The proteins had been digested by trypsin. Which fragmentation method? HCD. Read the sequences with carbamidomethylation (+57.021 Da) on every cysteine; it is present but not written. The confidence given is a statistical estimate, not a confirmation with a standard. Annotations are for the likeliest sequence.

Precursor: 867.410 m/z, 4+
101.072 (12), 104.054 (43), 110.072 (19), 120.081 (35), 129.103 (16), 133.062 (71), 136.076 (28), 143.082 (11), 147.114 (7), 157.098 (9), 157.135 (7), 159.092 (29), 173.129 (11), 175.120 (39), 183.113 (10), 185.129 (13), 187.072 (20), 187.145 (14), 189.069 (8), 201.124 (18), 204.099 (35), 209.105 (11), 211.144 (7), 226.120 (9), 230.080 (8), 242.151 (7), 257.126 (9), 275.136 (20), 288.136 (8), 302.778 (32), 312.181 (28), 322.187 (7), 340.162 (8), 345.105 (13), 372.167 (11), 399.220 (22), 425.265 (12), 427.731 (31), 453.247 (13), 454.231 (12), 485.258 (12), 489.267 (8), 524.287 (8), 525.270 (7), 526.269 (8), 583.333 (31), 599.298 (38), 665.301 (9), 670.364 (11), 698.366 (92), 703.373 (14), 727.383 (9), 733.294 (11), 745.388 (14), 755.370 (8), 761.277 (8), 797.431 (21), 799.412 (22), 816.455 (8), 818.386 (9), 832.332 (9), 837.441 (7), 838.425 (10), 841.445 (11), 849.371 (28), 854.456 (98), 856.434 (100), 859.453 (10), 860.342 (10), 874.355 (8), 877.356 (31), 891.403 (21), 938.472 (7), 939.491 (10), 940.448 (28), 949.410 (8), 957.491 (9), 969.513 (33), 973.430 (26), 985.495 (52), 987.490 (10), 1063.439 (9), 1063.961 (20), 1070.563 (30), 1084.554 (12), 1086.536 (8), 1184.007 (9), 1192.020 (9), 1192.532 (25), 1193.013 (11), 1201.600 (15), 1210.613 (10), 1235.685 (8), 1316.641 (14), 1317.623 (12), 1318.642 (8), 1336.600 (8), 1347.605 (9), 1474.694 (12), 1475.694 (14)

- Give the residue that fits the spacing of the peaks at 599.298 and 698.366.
  Gap 99.068: valine (V), residue mass 99.068.

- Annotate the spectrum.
  175.12 y1+
312.18 y2+
425.27 y3+
583.33 y5+
799.41 y7+
856.43 y8+
969.51 y9+
1070.56 y10+
1201.60 y11+
1316.64 y12+
1474.69 y14+
891.40 y16++
1063.44 y19++
1192.02 y22++
209.11 b2+
372.17 b3+
485.26 b4+
599.30 b5+
698.37 b6+
797.43 b7+
399.22 b7++
854.46 b8+
427.73 b8++
985.50 b9+
1084.55 b10+
838.43 y8-H2O+
837.44 b8-NH3+
1210.61 b12-H2O+
129.10 VG-CO internal
157.10 VG internal
157.14 AL-CO internal
173.13 SI-CO internal
183.11 SI-H2O internal
185.13 AL internal
189.07 GM internal
201.12 SI internal
230.08 DN internal
322.19 ALH internal
345.11 DND internal
104.05 imm M
110.07 imm H
120.08 imm F
136.08 imm Y
1475.69 y14+ isotope

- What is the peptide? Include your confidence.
  HAYLNVVGMVGSIDNDFCGTDMTIGTDSALHR
Confidence: highly likely
Other contenders: n/a

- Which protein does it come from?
  ATP-dependent 6-phosphofructokinase, platelet type (Pfkp, P47860, Rattus norvegicus), residues 162 to 193.